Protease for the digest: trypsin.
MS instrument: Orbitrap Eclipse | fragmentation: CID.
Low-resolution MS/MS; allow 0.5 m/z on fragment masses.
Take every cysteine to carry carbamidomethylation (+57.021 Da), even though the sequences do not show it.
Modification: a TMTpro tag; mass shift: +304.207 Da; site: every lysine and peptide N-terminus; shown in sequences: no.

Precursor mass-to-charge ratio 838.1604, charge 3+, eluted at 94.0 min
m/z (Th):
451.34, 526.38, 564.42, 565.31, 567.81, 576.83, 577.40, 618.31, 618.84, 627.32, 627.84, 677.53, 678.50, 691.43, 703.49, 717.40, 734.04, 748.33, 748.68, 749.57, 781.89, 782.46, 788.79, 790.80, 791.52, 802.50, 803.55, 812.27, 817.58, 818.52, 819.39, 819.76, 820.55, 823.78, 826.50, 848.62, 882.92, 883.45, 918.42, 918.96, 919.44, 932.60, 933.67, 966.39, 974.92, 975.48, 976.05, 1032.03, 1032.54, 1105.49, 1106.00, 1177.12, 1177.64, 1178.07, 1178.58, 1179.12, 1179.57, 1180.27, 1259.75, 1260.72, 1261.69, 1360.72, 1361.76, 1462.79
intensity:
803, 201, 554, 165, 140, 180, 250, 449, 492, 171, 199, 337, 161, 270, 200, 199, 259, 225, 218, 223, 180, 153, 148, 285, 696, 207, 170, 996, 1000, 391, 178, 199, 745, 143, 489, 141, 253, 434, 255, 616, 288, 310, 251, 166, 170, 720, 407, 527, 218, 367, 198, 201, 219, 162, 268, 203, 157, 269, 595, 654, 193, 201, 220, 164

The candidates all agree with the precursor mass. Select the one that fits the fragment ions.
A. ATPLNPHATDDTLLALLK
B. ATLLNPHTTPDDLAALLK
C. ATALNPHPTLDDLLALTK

Selected: B, ATLLNPHTTPDDLAALLK.

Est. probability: 0.99
Fragment matches: b5+ at 817.58, y1+ at 451.34, b16++ at 975.48, b15++ at 918.96, y9+ at 1259.75, y2+ at 564.42, b17++ at 1032.03, b14++ at 883.45, b5+ 13C at 818.52, y3+ at 677.53, y6+ at 932.60, y4+ at 748.68, b7++ at 526.38, y10+ at 1360.72, b4+ at 703.49, b9++ at 627.84, b8++ at 576.83, b12-H2O++ at 781.89, y2+ 13C at 565.31, y3+ 13C at 678.50, y13++ at 848.62